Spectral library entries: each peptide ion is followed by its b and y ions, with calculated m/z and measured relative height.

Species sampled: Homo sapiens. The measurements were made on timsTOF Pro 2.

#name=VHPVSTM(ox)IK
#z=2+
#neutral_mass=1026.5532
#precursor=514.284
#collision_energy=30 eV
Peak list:
791.433 / 100 = y7, 768.371 / 18 = b7, 694.380 / 26 = y6, 595.312 / 20 = y5, 520.288 / 36 = b5, 508.280 / 43 = y4
237.135 / 60 = b2

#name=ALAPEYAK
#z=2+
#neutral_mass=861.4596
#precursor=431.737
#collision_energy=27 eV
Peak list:
791.430 / 77 = y7, 678.346 / 100 = y6, 607.309 / 75 = y5, 510.256 / 84 = y4, 381.213 / 97 = y3

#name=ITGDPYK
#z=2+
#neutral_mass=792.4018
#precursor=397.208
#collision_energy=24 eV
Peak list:
680.325 / 37 = y6, 579.277 / 100 = y5, 407.229 / 83 = y3, 310.176 / 64 = y2

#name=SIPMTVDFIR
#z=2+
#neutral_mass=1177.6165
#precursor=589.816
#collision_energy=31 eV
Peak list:
978.508 / 77 = y8, 881.455 / 65 = y7, 750.414 / 68 = y6, 649.367 / 100 = y5, 550.298 / 59 = y4, 435.271 / 64 = y3

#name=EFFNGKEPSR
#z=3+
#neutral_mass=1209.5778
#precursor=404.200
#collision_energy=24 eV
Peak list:
787.406 / 51 = y7, 673.363 / 70 = y6, 616.341 / 62 = y5, 595.251 / 6 = b5, 541.275 / 49 = y9^2+, 488.246 / 36 = y4
467.741 / 100 = y8^2+, 394.206 / 42 = y7^2+, 359.204 / 64 = y3, 262.151 / 63 = y2

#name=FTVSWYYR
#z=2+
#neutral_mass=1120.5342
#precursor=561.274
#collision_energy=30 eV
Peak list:
974.473 / 21 = y7, 873.425 / 100 = y6, 774.357 / 73 = y5, 687.325 / 69 = y4, 501.246 / 95 = y3, 338.182 / 84 = y2
249.123 / 56 = b2

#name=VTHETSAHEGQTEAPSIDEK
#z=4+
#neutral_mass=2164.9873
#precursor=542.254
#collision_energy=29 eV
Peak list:
992.443 / 40 = b9, 888.431 / 60 = y8, 888.413 / 57 = b17^2+, 759.388 / 30 = y7, 739.829 / 91 = b14^2+, 726.342 / 59 = b7
704.310 / 94 = b13^2+, 688.351 / 51 = y6, 639.789 / 75 = b12^2+, 589.265 / 72 = b11^2+, 568.273 / 46 = b5, 525.236 / 100 = b10^2+
432.204 / 20 = b8^2+, 391.182 / 53 = y3

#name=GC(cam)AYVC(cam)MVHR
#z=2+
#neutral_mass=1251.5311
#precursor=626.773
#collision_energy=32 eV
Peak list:
1035.486 / 49 = y8, 964.449 / 100 = y7, 941.368 / 37 = b8, 801.386 / 37 = y6, 711.259 / 35 = b6, 702.317 / 84 = y5
551.228 / 90 = b5, 542.287 / 24 = y4, 411.246 / 77 = y3, 312.178 / 76 = y2, 289.096 / 92 = b3

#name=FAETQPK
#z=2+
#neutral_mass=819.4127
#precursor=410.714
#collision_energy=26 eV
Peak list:
673.352 / 100 = y6, 602.314 / 38 = y5, 473.272 / 12 = y4, 372.224 / 65 = y3, 244.166 / 71 = y2